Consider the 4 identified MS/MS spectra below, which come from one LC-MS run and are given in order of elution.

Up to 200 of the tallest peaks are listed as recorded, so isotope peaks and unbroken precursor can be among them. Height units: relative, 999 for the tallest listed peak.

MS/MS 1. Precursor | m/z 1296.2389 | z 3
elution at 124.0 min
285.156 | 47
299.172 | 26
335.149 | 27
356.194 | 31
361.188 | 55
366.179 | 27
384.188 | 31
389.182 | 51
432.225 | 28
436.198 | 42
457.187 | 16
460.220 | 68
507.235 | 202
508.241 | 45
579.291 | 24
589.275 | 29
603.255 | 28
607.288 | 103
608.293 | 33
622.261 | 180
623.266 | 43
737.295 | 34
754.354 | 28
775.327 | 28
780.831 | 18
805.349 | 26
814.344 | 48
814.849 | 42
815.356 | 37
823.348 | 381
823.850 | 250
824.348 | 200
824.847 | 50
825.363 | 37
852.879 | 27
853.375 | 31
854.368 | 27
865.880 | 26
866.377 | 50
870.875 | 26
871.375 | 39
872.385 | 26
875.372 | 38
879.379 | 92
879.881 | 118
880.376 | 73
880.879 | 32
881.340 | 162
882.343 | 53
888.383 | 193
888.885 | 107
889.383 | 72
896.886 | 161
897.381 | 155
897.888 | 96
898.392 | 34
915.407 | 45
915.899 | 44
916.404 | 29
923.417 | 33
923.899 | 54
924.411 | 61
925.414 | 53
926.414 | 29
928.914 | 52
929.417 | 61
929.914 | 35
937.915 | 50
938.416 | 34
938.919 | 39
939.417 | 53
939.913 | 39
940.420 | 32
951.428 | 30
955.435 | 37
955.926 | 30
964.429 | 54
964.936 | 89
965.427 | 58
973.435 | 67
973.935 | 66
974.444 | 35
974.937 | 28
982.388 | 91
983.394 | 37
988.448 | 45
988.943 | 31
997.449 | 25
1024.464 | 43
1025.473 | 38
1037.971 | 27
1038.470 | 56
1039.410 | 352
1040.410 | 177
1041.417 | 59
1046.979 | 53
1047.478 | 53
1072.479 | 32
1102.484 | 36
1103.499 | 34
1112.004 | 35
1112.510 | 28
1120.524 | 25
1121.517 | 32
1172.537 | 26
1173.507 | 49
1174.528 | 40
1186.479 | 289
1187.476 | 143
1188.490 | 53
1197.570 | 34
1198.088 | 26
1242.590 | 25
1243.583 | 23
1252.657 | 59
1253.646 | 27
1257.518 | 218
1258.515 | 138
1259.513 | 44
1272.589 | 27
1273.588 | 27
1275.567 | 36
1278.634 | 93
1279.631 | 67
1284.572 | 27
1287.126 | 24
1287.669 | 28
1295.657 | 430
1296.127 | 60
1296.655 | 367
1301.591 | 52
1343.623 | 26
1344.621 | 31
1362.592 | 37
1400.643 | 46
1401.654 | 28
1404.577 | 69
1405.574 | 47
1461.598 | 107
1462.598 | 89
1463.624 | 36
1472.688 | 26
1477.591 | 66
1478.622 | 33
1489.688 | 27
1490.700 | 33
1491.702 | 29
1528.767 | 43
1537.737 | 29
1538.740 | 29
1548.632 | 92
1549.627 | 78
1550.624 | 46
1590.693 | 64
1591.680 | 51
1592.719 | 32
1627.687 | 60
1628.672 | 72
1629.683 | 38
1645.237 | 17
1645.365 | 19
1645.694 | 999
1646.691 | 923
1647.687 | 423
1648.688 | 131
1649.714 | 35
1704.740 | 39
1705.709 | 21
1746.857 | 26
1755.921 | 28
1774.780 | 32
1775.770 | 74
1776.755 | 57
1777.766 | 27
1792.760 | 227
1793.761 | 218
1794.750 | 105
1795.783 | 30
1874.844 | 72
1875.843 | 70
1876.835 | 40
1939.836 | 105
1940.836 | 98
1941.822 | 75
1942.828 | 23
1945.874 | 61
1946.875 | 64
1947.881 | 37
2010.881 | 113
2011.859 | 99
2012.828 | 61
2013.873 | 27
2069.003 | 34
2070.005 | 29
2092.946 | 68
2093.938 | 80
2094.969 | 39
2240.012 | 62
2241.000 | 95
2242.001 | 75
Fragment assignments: 335.149 -> y2 +C[+57.0215]R, 436.198 -> y3 +T, 507.235 -> y4 +A, 622.261 -> y5 +D, 737.295 -> y6 +D, 881.340 -> y8 +GS, 982.388 -> y9 +T, 1039.410 -> y10 +G, 1186.479 -> y11 +F, 1257.518 -> y12 +A, 1404.577 -> y13 +F, 1461.598 -> y14 +G, 1548.632 -> y15 +S, 1645.694 -> y16 +P, 823.348 -> y16²⁺, 1792.760 -> y17 +F, 896.886 -> y17²⁺, 1939.836 -> y18 +F, 2010.881 -> y19 +A, 603.255 -> b6, 1275.567 -> b12, 1362.592 -> b13 +S, 1477.591 -> b14 +D, 1590.693 -> b15 +I, 1704.740 -> b16 +N, 852.879 -> b16²⁺, 1775.770 -> b17 +A, 888.383 -> b17²⁺, 1874.844 -> b18 +V, 937.915 -> b18²⁺, 1945.874 -> b19 +A, 973.435 -> b19²⁺, 2092.946 -> b20 +F, 1046.979 -> b20²⁺, 2240.012 -> b21 +F, 1120.524 -> b21²⁺, 1627.687 -> y16-H2O, 1628.672 -> y16-NH3, 814.344 -> y16-H2O²⁺, 1774.780 -> y17-H2O, 457.187 -> b5-H2O, 879.379 -> b17-H2O²⁺, 879.881 -> b17-NH3²⁺, 928.914 -> b18-H2O²⁺, 964.429 -> b19-H2O²⁺, 964.936 -> b19-NH3²⁺, 1037.971 -> b20-H2O²⁺, 1038.470 -> b20-NH3²⁺, 1112.004 -> b21-NH3²⁺, 285.156 -> int(NAV), 299.172 -> int(INA), 356.194 -> int(NAVA), 366.179 -> int(AFF), 389.182 -> int(FPSG), 460.220 -> int(PSGFA), 607.288 -> int(PSGFAF), 508.241 -> y4 13C, 608.293 -> int(PSGFAF) 13C, 623.266 -> y5 13C, 814.849 -> y16-H2O²⁺ 13C, 815.356 -> y16-H2O²⁺ 13C2, 823.850 -> y16²⁺ 13C, 824.348 -> y16²⁺ 13C2, 824.847 -> y16²⁺ 13C3, 853.375 -> b16²⁺ 13C, 880.376 -> b17-NH3²⁺ 13C, 880.879 -> b17-NH3²⁺ 13C2, 882.343 -> y8 13C, 888.885 -> b17²⁺ 13C, 889.383 -> b17²⁺ 13C2, 897.381 -> y17²⁺ 13C, 897.888 -> y17²⁺ 13C2, 898.392 -> y17²⁺ 13C3, 929.417 -> b18-H2O²⁺ 13C, 929.914 -> b18-H2O²⁺ 13C2, 938.416 -> b18²⁺ 13C, 938.919 -> b18²⁺ 13C2, 939.417 -> b18²⁺ 13C3, 973.935 -> b19²⁺ 13C, 974.444 -> b19²⁺ 13C2, 983.394 -> y9 13C, 1040.410 -> y10 13C, 1041.417 -> y10 13C2, 1047.478 -> b20²⁺ 13C, 1112.510 -> b21-NH3²⁺ 13C, 1187.476 -> y11 13C, 1188.490 -> y11 13C2, 1258.515 -> y12 13C, 1259.513 -> y12 13C2, 1405.574 -> y13 13C, 1462.598 -> y14 13C, 1549.627 -> y15 13C, 1550.624 -> y15 13C2, 1629.683 -> y16-NH3 13C, 1646.691 -> y16 13C, 1647.687 -> y16 13C2, 1648.688 -> y16 13C3, 1793.761 -> y17 13C, 1794.750 -> y17 13C2, 1875.843 -> b18 13C, 1876.835 -> b18 13C2, 1940.836 -> y18 13C, 1946.875 -> b19 13C, 1947.881 -> b19 13C2, 2093.938 -> b20 13C, 2241.000 -> b21 13C, 2242.001 -> b21 13C2
Peptide: GGTC[+57.0215]VQTFTGHESDINAVAFFPSGFAFGTGSDDATC[+57.0215]R isolated at M+2 (0.99)

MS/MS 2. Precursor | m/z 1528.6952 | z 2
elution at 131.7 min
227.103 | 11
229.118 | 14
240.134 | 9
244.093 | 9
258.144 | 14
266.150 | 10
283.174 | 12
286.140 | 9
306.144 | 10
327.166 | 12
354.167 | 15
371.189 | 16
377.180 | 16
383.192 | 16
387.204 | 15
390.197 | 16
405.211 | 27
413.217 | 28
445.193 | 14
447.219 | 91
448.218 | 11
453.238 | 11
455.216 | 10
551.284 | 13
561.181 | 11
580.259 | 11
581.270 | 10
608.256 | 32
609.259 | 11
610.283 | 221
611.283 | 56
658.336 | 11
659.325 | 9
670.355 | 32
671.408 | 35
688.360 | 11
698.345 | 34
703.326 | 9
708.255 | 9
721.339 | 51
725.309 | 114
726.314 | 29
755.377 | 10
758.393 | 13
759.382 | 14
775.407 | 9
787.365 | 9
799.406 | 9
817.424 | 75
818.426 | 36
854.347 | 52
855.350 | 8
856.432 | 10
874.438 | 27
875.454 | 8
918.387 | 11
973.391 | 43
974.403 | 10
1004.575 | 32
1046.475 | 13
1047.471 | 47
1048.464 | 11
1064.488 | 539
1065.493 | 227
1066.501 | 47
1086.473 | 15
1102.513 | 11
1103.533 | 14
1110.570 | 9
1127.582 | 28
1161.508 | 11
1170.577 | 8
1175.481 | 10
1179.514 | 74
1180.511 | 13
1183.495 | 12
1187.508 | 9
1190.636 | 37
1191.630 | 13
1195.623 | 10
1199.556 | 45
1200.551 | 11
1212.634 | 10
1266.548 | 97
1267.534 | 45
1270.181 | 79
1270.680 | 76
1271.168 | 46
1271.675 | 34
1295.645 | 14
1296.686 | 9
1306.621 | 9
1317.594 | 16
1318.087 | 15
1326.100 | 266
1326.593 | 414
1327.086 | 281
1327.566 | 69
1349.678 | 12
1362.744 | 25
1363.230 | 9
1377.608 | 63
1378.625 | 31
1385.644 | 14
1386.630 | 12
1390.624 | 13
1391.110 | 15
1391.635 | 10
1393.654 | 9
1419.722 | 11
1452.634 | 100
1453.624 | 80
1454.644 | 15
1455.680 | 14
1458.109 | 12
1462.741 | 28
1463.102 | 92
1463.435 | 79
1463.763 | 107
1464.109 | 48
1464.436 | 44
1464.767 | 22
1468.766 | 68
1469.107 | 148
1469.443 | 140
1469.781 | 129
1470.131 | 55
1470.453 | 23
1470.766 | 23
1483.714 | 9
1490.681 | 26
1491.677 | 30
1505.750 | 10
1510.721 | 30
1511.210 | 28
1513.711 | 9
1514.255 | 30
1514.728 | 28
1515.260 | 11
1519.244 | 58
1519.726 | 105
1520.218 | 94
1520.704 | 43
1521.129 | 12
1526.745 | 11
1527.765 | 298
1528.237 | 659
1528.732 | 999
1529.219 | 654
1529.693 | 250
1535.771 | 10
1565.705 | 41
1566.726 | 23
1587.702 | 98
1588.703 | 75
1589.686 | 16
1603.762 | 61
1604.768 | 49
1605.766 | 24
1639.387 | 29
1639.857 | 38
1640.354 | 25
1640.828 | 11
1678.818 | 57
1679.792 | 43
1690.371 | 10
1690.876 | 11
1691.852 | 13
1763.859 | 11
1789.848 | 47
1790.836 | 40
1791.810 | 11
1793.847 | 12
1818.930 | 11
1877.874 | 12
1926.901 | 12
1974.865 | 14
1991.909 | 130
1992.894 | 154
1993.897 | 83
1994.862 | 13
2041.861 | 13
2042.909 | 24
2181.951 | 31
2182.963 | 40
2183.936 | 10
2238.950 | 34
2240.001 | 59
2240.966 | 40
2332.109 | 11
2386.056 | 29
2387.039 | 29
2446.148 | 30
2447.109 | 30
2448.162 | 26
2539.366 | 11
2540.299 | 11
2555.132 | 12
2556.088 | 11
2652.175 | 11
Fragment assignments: 390.197 -> y3 +NEK, 447.219 -> y4 +G, 610.283 -> y5 +Y, 725.309 -> y6 +D, 854.347 -> y7 +E, 1064.488 -> y9 +PL, 1179.514 -> y10 +D, 1266.548 -> y11 +S, 1452.634 -> y12 +W, 1565.705 -> y13 +L, 1678.818 -> y14 +L, 1793.847 -> y15 +D, 2181.951 -> y18 +PMC[+57.0215], 2238.950 -> y19 +G, 2386.056 -> y20 +F, 1326.100 -> y23²⁺ +PPA, 405.211 -> b3 +FKE, 670.355 -> b6 +PPA, 817.424 -> b7 +F, 874.438 -> b8 +G, 1377.608 -> b12, 1490.681 -> b13 +L, 1603.762 -> b14 +L, 1789.848 -> b15 +W, 1991.909 -> b17 +SD, 2446.148 -> b21, 1390.624 -> b24²⁺ +YGN, 258.144 -> y2-H2O, 1046.475 -> y9-H2O, 1047.471 -> y9-NH3, 1161.508 -> y10-H2O, 1317.594 -> y23-NH3²⁺, 387.204 -> b3-H2O, 799.406 -> b7-H2O, 856.432 -> b8-H2O, 1974.865 -> b17-NH3, 227.103 -> int(EP), 229.118 -> int(DL), 244.093 -> int(NE), 266.150 -> int(PPA), 413.217 -> int(PPAF), 455.216 -> int(DPLE), 611.283 -> y5 13C, 726.314 -> y6 13C, 818.426 -> b7 13C, 855.350 -> y7 13C, 1065.493 -> y9 13C, 1066.501 -> y9 13C2, 1180.511 -> y10 13C, 1318.087 -> y23-NH3²⁺ 13C, 1326.593 -> y23²⁺ 13C, 1327.086 -> y23²⁺ 13C2, 1491.677 -> b13 13C, 1604.768 -> b14 13C, 1605.766 -> b14 13C2, 2182.963 -> y18 13C
Peptide: FKEPPAFGPMC[+57.0215]DLLWSDPLEDYGNEK isolated at M+1 (0.99)

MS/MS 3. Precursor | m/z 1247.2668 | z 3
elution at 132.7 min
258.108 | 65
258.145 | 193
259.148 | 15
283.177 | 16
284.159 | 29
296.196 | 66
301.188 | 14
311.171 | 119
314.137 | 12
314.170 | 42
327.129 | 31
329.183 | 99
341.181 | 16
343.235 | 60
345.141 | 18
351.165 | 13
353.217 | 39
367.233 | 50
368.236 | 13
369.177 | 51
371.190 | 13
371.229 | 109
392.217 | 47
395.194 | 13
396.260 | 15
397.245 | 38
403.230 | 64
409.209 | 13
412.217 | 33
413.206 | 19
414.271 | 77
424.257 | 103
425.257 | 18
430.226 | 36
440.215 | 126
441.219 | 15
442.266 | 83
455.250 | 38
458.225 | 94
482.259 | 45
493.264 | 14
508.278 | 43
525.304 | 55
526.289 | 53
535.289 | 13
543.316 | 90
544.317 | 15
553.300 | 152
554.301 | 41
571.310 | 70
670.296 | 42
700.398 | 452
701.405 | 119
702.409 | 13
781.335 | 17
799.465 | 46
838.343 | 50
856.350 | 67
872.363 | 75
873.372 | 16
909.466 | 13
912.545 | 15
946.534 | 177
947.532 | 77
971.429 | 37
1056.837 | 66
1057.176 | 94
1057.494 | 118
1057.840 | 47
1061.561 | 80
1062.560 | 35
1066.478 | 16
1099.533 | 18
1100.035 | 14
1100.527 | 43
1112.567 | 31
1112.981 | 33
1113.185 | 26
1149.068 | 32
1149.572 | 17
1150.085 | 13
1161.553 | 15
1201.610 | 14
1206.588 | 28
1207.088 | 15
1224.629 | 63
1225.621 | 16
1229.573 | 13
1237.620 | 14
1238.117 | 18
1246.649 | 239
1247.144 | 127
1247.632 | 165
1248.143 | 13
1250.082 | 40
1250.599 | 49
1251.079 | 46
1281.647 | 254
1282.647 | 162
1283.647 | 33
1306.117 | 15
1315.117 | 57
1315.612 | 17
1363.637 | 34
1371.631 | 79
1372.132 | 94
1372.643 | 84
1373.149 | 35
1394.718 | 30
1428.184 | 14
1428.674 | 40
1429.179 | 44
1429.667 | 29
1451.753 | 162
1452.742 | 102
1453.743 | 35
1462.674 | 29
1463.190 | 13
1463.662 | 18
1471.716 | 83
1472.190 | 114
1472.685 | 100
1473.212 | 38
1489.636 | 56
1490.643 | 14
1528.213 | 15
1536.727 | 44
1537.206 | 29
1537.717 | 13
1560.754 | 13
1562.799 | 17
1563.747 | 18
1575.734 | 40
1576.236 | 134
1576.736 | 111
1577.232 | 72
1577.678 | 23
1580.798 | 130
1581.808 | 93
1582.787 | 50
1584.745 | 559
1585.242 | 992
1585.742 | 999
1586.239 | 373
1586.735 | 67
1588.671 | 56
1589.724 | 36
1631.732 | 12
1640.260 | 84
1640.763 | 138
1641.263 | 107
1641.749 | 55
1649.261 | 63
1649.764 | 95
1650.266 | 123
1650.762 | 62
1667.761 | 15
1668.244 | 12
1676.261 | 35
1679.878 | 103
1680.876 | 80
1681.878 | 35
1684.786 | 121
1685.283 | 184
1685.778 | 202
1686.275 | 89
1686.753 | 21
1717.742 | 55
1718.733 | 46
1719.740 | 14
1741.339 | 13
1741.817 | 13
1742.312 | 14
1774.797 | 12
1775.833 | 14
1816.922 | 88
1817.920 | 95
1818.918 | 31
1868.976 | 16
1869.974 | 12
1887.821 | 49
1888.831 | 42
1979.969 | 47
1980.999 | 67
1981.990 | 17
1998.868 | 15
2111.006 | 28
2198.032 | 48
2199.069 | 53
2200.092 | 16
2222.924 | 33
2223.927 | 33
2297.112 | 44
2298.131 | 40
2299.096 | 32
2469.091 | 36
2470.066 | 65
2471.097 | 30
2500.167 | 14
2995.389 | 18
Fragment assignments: 403.230 -> y3 +LDR, 700.398 -> y6 +PTV, 799.465 -> y7 +V, 946.534 -> y8 +F, 1061.561 -> y9 +D, 1224.629 -> y10 +Y, 1281.647 -> y11 +G, 1394.718 -> y12 +I, 1451.753 -> y13 +G, 1580.798 -> y14 +E, 1679.878 -> y15 +V, 1816.922 -> y16 +H, 1979.969 -> y17 +Y, 2111.006 -> y18 +M, 2198.032 -> y19 +S, 1099.533 -> y19²⁺, 2297.112 -> y20 +V, 1149.068 -> y20²⁺, 1206.588 -> y21²⁺ +D, 1250.082 -> y22²⁺ +S, 1371.631 -> y24²⁺ +NE, 1428.184 -> y25²⁺ +L, 1471.716 -> y26²⁺ +S, 1584.745 -> y28²⁺ +PE, 1649.261 -> y29²⁺ +E, 1684.786 -> y30²⁺ +A, 1741.339 -> y31²⁺ +L, 258.145 -> b3 +GSI, 371.229 -> b4 +L, 442.266 -> b5 +A, 571.310 -> b6 +E, 1229.573 -> b23²⁺, 1562.799 -> y14-H2O, 1563.747 -> y14-NH3, 1306.117 -> y23-NH3²⁺, 1462.674 -> y26-H2O²⁺, 1575.734 -> y28-H2O²⁺, 1576.236 -> y28-NH3²⁺, 1640.260 -> y29-H2O²⁺, 1676.261 -> y30-NH3²⁺, 353.217 -> b4-H2O, 424.257 -> b5-H2O, 553.300 -> b6-H2O, 1741.817 -> b17-H2O, 343.235 -> a4, 414.271 -> a5, 543.316 -> a6, 314.137 -> int(PES), 314.170 -> int(LAE), 397.245 -> int(VPTV), 526.289 -> int(PTVLD), 259.148 -> b3 13C, 425.257 -> b5-H2O 13C, 544.317 -> a6 13C, 554.301 -> b6-H2O 13C, 701.405 -> y6 13C, 702.409 -> y6 13C2, 947.532 -> y8 13C, 1062.560 -> y9 13C, 1100.035 -> y19²⁺ 13C, 1149.572 -> y20²⁺ 13C, 1207.088 -> y21²⁺ 13C, 1282.647 -> y11 13C, 1283.647 -> y11 13C2, 1372.132 -> y24²⁺ 13C, 1372.643 -> y24²⁺ 13C2, 1373.149 -> y24²⁺ 13C3, 1428.674 -> y25²⁺ 13C, 1429.179 -> y25²⁺ 13C2, 1576.736 -> y28-NH3²⁺ 13C, 1577.232 -> y28-NH3²⁺ 13C2, 1581.808 -> y14 13C, 1585.242 -> y28²⁺ 13C, 1585.742 -> y28²⁺ 13C2, 1586.239 -> y28²⁺ 13C3, 1640.763 -> y29-H2O²⁺ 13C, 1641.263 -> y29-H2O²⁺ 13C2, 1649.764 -> y29²⁺ 13C, 1650.266 -> y29²⁺ 13C2, 1650.762 -> y29²⁺ 13C3, 1680.876 -> y15 13C, 1681.878 -> y15 13C2, 1685.283 -> y30²⁺ 13C, 1685.778 -> y30²⁺ 13C2, 1686.275 -> y30²⁺ 13C3, 1817.920 -> y16 13C, 1818.918 -> y16 13C2, 2298.131 -> y20 13C
Peptide: GSILAEPESLNESDVSMYHVEGIGYDFVPTVLDR isolated at M+1 (0.99)

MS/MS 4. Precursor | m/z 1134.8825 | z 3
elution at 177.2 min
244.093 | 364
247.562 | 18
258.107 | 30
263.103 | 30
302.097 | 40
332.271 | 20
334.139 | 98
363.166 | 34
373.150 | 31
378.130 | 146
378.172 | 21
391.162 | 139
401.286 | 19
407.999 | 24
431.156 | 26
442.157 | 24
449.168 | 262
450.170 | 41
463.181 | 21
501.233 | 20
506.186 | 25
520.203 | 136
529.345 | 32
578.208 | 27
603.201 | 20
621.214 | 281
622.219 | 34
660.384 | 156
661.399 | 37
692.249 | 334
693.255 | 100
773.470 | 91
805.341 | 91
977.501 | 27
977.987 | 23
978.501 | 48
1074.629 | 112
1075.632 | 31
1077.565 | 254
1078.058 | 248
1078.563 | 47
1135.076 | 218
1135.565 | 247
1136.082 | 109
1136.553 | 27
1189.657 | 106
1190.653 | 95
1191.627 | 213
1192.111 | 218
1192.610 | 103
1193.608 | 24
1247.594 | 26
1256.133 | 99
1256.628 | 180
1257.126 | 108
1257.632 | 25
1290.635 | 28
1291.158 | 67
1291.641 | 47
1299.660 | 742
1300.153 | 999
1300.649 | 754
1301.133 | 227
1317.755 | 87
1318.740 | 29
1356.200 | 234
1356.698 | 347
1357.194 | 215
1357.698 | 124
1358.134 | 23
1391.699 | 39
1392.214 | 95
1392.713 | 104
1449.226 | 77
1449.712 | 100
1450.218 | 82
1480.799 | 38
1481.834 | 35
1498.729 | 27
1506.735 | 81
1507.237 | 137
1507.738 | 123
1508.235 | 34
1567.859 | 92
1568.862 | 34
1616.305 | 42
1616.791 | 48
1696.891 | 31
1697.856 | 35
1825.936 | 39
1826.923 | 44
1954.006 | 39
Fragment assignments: 401.286 -> y3 +LLR, 529.345 -> y4 +Q, 660.384 -> y5 +M, 773.470 -> y6 +I, 1074.629 -> y9 +STL, 1189.657 -> y10 +D, 1317.755 -> y11 +K, 1480.799 -> y12 +Y, 1567.859 -> y13 +S, 1696.891 -> y14 +E, 1825.936 -> y15 +E, 1954.006 -> y16 +Q, 977.501 -> y16²⁺, 1077.565 -> y18²⁺ +SL, 1191.627 -> y20²⁺ +LD, 1256.133 -> y21²⁺ +E, 1299.660 -> y22²⁺ +S, 1356.200 -> y23²⁺ +I, 1391.699 -> y24²⁺ +A, 1449.226 -> y25²⁺ +D, 1506.735 -> y26²⁺ +D, 244.093 -> b2 +[+43.0058]-EA, 391.162 -> b3 +F, 506.186 -> b4 +D, 621.214 -> b5 +D, 692.249 -> b6 +A, 805.341 -> b7 +I, 1290.635 -> y22-H2O²⁺, 1291.158 -> y22-NH3²⁺, 373.150 -> b3-H2O, 603.201 -> b5-H2O, 363.166 -> a3, 258.107 -> int(QE), 263.103 -> int(FD), 302.097 -> int(DDA), 334.139 -> int(AFD), 378.130 -> int(FDD), 449.168 -> int(AFDD), 450.170 -> int(AFDD) 13C, 622.219 -> b5 13C, 693.255 -> b6 13C, 1075.632 -> y9 13C, 1078.058 -> y18²⁺ 13C, 1078.563 -> y18²⁺ 13C2, 1190.653 -> y10 13C, 1256.628 -> y21²⁺ 13C, 1257.126 -> y21²⁺ 13C2, 1257.632 -> y21²⁺ 13C3, 1300.153 -> y22²⁺ 13C, 1300.649 -> y22²⁺ 13C2, 1356.698 -> y23²⁺ 13C, 1357.194 -> y23²⁺ 13C2, 1357.698 -> y23²⁺ 13C3, 1507.237 -> y26²⁺ 13C, 1507.738 -> y26²⁺ 13C2, 1508.235 -> y26²⁺ 13C3, 1568.862 -> y13 13C
Peptide: [+43.0058]-EAFDDAISELDSLQEESYKDSTLIMQLLR (0.90)

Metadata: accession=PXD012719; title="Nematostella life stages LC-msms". The analysed material came from Nematostella vectensis. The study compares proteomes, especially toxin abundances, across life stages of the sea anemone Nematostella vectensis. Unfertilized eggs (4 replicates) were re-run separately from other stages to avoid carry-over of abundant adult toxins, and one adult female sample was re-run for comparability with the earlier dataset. The protein sample was treated with trypsin for digestion. Run on Q Exactive, fragmented with HCD.